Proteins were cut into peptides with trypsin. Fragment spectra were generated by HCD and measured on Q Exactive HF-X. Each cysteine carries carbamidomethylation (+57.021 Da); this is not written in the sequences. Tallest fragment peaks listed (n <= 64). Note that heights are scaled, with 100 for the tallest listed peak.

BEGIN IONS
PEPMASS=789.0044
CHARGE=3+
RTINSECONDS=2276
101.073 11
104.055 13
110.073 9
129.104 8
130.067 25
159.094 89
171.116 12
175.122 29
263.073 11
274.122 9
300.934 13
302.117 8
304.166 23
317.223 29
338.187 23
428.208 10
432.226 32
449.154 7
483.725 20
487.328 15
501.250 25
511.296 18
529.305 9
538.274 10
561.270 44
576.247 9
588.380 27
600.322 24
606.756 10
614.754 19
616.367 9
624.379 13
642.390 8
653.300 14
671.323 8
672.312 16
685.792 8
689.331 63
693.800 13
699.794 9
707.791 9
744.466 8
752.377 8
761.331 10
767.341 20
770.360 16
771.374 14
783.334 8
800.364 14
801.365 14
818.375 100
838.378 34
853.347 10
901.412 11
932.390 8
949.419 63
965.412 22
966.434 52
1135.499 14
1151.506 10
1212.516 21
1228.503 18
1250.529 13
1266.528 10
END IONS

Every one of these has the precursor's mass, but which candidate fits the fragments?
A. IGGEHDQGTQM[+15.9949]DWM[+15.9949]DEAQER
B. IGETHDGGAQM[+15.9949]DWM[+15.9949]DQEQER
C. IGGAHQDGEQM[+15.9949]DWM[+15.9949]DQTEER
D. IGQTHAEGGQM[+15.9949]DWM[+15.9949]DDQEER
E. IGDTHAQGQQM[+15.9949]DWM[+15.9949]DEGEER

Option B: IGETHDGGAQM[+15.9949]DWM[+15.9949]DQEQER.

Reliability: 90%
Fragment annotation: 101.073 imm(Q) | 104.055 imm(M) | 110.073 imm(H) | 159.094 imm(W) | 171.116 b2 | 175.122 y1 | 263.073 int(M[+15.9949]D) | 274.122 int(DW-CO) | 302.117 int(DW) | 304.166 y2 | 432.226 y3 | 449.154 int(M[+15.9949]DW) | 483.725 b10²⁺ | 538.274 b5 | 561.270 y4 | 614.754 b12²⁺ | 653.300 b6 | 671.323 y5-H2O | 672.312 y5-NH3 | 689.331 y5 | 707.791 b13²⁺ | 767.341 b8 | 838.378 b9 | 949.419 b10-NH3 | 966.434 b10 | 1228.503 b12